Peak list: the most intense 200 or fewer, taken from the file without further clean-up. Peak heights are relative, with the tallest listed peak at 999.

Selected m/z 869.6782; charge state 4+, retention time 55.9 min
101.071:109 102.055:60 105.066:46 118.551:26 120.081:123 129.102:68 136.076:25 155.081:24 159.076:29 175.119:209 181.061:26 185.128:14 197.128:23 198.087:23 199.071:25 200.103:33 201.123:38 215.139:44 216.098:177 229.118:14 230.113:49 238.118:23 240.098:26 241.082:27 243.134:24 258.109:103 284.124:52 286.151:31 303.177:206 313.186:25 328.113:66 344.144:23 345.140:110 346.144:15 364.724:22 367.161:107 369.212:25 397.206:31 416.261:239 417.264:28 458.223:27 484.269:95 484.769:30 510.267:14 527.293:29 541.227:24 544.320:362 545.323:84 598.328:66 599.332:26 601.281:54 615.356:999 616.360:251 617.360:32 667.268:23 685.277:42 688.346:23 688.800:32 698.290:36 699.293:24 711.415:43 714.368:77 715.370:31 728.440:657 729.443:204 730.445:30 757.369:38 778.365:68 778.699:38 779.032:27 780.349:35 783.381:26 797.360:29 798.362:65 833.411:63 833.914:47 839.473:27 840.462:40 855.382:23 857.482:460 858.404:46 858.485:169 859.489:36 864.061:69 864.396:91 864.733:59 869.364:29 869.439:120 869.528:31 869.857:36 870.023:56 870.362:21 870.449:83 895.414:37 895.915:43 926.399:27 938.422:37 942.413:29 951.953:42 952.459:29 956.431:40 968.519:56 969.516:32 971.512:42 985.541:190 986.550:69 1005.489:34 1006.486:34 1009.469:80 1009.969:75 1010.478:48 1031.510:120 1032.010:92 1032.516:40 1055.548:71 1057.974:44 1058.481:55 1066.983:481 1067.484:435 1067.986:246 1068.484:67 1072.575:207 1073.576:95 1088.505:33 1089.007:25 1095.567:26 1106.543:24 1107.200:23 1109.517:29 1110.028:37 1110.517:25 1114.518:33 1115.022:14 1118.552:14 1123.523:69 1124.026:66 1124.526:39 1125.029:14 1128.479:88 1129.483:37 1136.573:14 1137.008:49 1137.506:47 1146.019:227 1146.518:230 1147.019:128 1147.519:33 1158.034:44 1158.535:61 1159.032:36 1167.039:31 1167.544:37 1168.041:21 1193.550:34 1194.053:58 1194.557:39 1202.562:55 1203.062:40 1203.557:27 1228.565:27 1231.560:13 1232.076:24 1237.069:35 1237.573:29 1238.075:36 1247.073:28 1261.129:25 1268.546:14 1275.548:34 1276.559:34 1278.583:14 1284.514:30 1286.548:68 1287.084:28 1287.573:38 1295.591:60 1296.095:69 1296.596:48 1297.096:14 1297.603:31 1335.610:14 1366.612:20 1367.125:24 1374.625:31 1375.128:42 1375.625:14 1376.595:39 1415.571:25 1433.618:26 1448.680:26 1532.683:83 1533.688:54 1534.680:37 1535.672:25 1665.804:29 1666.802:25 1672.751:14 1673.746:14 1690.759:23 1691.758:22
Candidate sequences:
1. GTPGPDSSGSLGSGEFTGVKELDDISQEIAQLQR | 90%
PTMs: none | Monoisotopic mass: 3474.6751 Da | Mass error: +2.5 ppm | Matched intensity: 59% | Protein: Epidermal growth factor receptor substrate 15-like 1 (EPS15L1, Q9UBC2) | Protein positions: 365-398 | Stretches of unproven order: G1-T2, P3-L11, G12-E15, G18-V19, K20-D23
Explained peaks:
| m/z | ion |
|---|---|
| 175.119 | y1 |
| 303.177 | y2 |
| 416.261 | y3 |
| 544.320 | y4 |
| 615.356 | y5 |
| 728.440 | y6 |
| 364.724 | y6 2+ |
| 857.482 | y7 |
| 985.541 | y8 |
| 1072.575 | y9 |
| 971.512 | y17 2+ |
| 1095.567 | y19 2+ |
| 1106.543 | y32 3+ |
| 159.076 | b2 |
| 956.431 | b11 |
| 1286.548 | b15 |
| 1433.618 | b16 |
| 1690.759 | b19 |
| 1088.505 | b23 2+ |
| 1146.019 | b24 2+ |
| 1202.562 | b25 2+ |
| 1374.625 | b28 2+ |
| 286.151 | y2-NH3 |
| 527.293 | y4-NH3 |
| 598.328 | y5-NH3 |
| 711.415 | y6-NH3 |
| 839.473 | y7-H2O |
| 840.462 | y7-NH3 |
| 968.519 | y8-NH3 |
| 484.269 | y8-H2O 2+ |
| 1055.548 | y9-NH3 |
| 238.118 | b3-H2O |
| 938.422 | b11-H2O |
| 1268.546 | b15-H2O |
| 1672.751 | b19-H2O |
| 1137.008 | b24-H2O 2+ |
| 1193.550 | b25-H2O 2+ |
| 1194.053 | b25-NH3 2+ |
| 1237.069 | b26-H2O 2+ |
| 155.081 | int(PG) |
| 185.128 | int(IA) |
| 198.087 | int(SQ-H2O) |
| 200.103 | int(AQ) |
| 201.123 | int(SL) |
| 215.139 | int(EL-CO) |
| 216.098 | int(SQ) |
| 229.118 | int(LD) |
| 230.113 | int(QE-CO) |
| 240.098 | int(QE-H2O) |
| 243.134 | int(EL) |
| 258.109 | int(QE) |
| 313.186 | int(IAQ) |
| 344.144 | int(LDD) |
| 345.140 | int(SQE) |
| 367.161 | int(PGPD) |
| 458.223 | int(ISQE) |
| 541.227 | int(PGPDSS) |
| 101.071 | imm. Q |
| 102.055 | imm. E |
| 120.081 | imm. F |
| 346.144 | int(SQE) 13C |
| 417.264 | y3 13C |
| 484.769 | y8-H2O 2+ 13C |
| 545.323 | y4 13C |
| 599.332 | y5-NH3 13C |
| 616.360 | y5 13C |
| 617.360 | y5 13C2 |
| 729.443 | y6 13C |
| 730.445 | y6 13C2 |
| 858.485 | y7 13C |
| 859.489 | y7 13C2 |
| 969.516 | y8-NH3 13C |
| 986.550 | y8 13C |
| 1073.576 | y9 13C |
| 1089.007 | b23 2+ 13C |
| 1137.506 | b24-H2O 2+ 13C |
| 1146.518 | b24 2+ 13C |
| 1147.019 | b24 2+ 13C2 |
| 1147.519 | b24 2+ 13C3 |
| 1194.557 | b25-NH3 2+ 13C |
| 1203.062 | b25 2+ 13C |
| 1203.557 | b25 2+ 13C2 |
| 1237.573 | b26-H2O 2+ 13C |
| 1238.075 | b26-H2O 2+ 13C2 |
| 1375.128 | b28 2+ 13C |
| 1375.625 | b28 2+ 13C2 |
| 1673.746 | b19-H2O 13C |
| 1691.758 | b19 13C |

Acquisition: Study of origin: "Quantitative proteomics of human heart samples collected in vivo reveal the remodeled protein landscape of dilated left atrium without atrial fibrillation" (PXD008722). Sample organism: Homo sapiens. Recorded for this sample: material: right atrium biopsy; clinical group: mitral valve regurgitation; fraction: 7. Cleavage enzyme: trypsin. Instrument = Q Exactive; fragmentation = HCD.